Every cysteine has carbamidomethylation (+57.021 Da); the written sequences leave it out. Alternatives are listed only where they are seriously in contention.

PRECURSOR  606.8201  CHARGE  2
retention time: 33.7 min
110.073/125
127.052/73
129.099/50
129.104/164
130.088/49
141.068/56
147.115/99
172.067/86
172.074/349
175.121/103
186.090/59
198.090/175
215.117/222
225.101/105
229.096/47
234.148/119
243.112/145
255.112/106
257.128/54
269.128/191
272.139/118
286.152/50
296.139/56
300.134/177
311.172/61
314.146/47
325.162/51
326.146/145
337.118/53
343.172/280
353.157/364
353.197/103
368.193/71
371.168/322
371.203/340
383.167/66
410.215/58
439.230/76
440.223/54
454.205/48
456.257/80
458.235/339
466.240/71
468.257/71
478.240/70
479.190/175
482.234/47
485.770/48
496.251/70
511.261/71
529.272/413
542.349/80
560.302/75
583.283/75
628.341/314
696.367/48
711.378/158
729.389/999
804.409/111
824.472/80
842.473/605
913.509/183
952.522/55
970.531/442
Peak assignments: 147.115 = y1 +K; 234.148 = y2 +S; 371.203 = y3 +H; 458.235 = y4 +S; 529.272 = y5 +A; 628.341 = y6 +V; 729.389 = y7 +T; 842.473 = y8 +I; 913.509 = y9 +A; 970.531 = y10 +G; 485.770 = y10^2+; 172.074 = b3 +GGG; 243.112 = b4 +A; 300.134 = b5 +G; 371.168 = b6 +A; 129.104 = y1-18; 130.088 = y1-17; 353.197 = y3-18; 440.223 = y4-18; 511.261 = y5-18; 711.378 = y7-18; 952.522 = y10-18; 225.101 = b4-18; 353.157 = b6-18; 466.240 = b7-18; 343.172 = a6; 383.167 = int ASHS; 110.073 = immonium H
Potential peptides:
1. GGGAGAITVASHSK 0.99
Modifications: none | Calculated mass: 1211.6258 Da | Bonds covered: 11 of 13 | Precursor neutral mass: 1211.626 Da | Residues whose order the peaks leave open: none

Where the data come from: Organism: Homo sapiens. Ion dissociation was performed by HCD.